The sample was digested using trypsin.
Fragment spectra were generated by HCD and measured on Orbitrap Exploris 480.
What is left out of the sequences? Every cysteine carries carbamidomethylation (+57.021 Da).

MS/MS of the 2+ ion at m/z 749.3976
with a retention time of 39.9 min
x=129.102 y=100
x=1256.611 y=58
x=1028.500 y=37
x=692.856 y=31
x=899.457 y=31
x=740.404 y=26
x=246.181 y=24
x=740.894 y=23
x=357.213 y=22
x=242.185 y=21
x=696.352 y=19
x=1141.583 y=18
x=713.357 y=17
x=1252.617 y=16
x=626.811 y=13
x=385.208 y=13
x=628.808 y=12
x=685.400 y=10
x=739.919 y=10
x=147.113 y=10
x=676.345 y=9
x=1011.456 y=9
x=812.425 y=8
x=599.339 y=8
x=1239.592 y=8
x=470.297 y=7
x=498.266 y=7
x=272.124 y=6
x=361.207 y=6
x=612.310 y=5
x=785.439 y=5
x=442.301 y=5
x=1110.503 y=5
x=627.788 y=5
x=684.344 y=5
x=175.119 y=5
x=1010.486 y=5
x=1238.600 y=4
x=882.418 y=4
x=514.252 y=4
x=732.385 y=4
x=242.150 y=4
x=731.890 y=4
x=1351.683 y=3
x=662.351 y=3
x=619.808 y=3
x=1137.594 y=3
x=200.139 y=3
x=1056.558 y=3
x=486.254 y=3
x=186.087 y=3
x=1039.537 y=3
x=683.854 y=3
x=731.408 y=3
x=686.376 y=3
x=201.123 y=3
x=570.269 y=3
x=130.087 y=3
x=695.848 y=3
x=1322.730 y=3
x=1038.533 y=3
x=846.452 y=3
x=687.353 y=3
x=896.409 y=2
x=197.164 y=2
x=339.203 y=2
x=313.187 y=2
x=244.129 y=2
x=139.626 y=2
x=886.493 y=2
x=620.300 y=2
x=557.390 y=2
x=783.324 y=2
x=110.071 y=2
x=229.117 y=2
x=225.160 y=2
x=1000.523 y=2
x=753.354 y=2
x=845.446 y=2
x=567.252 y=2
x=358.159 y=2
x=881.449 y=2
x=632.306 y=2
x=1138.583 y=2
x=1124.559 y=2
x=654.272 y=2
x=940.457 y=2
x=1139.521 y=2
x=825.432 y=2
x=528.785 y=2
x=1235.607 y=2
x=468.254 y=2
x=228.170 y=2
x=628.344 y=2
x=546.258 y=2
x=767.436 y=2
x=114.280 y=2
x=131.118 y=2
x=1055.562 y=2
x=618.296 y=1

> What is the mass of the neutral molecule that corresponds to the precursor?
1496.781 Da, the result of (m/z minus 1.00728) times 2.

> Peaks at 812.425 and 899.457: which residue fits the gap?
The distance between the peaks is 87.032, which fits the residue mass of serine (S), 87.032.

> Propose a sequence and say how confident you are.
IKDIESVTNHDVK 99%

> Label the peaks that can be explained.
- 147.113: y1
- 246.181: y2
- 361.207: y3
- 498.266: y4
- 612.310: y5
- 713.357: y6
- 812.425: y7
- 899.457: y8
- 1028.500: y9
- 1141.583: y10
- 1256.611: y11
- 628.808: y11(2+)
- 692.856: y12(2+)
- 242.185: b2
- 357.213: b3
- 470.297: b4
- 599.339: b5
- 686.376: b6
- 785.439: b7
- 886.493: b8
- 1000.523: b9
- 1137.594: b10
- 1252.617: b11
- 626.811: b11(2+)
- 1351.683: b12
- 676.345: b12(2+)
- 129.102: y1-H2O
- 130.087: y1-NH3
- 228.170: y2-H2O
- 881.449: y8-H2O
- 1010.486: y9-H2O
- 1124.559: y10-NH3
- 1238.600: y11-H2O
- 1239.592: y11-NH3
- 619.808: y11-H2O(2+)
- 620.300: y11-NH3(2+)
- 683.854: y12-H2O(2+)
- 684.344: y12-NH3(2+)
- 225.160: b2-NH3
- 339.203: b3-H2O
- 767.436: b7-H2O
- 618.296: b11-NH3(2+)
- 442.301: a4
- 201.123: internal VT
- 229.117: internal DI
- 244.129: internal KD
- 358.159: internal DIE
- 486.254: internal KDIE
- 110.071: imm. H

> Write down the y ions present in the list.
y1, y2, y3, y4, y5, y6, y7, y8, y9, y10, y11 and y12.

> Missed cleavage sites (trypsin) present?
Count: 1. Location: after K2.

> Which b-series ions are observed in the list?
b2, b3, b4, b5, b6, b7, b8, b9, b10, b11 and b12.